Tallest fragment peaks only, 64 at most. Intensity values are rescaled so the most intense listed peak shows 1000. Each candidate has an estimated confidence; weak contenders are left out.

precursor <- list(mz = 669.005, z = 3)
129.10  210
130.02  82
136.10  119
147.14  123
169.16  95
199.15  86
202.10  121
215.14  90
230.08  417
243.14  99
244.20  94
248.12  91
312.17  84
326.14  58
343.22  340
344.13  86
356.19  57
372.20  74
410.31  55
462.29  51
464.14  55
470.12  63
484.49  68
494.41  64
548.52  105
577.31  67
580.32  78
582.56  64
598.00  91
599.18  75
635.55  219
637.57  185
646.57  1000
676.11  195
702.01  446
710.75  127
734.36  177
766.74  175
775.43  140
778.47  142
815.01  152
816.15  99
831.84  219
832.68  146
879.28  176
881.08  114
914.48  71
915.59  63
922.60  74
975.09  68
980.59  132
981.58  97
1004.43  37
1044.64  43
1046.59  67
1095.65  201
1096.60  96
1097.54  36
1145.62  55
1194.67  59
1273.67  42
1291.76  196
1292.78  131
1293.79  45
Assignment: NDILEEPVDSDSTKTLTK, probability 99%
Modifications: none
Elemental formula: C84H141N21O35
Calculated monoisotopic mass: 2003.9899 Da
Bonds covered: 12 of 17
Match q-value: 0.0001
From protein: Zinc finger protein 644 (ZNF644, Q9H582)
Residues: 628-645
Protein's organism: Homo sapiens
Measured neutral mass: 2003.993 Da
Interpreted peaks: 646.57 y12^2, 702.01 y13-H2O^2, 230.08 b2, 343.22 b3, 831.84 y15^2, 129.10 y1-H2O, 1095.65 y10, 1291.76 y12, 637.57 y12-H2O^2, 778.47 y7, 775.43 y14^2, 980.59 y9, 1292.78 y12 isotope, 710.75 y13^2, 147.14 y1, 202.10 a2, 548.52 y10^2, 981.58 y9 isotope, 1096.60 y10 isotope, 598.00 y11^2, 248.12 y2, 1194.67 y11, 326.14 b3-NH3, 462.29 y4, 1273.67 y12-H2O

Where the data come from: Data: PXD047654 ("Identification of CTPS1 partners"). The biological material was derived from Homo sapiens. Sample conditions: strain: HEK293T; material: cells; extract: GFP-Trap immunoprecipitate, on-bead tryptic digest. For digestion, trypsin was used. Fragmentation by HCD; spectra measured on Orbitrap Fusion. MS2 resolution: low (0.5 m/z tolerance).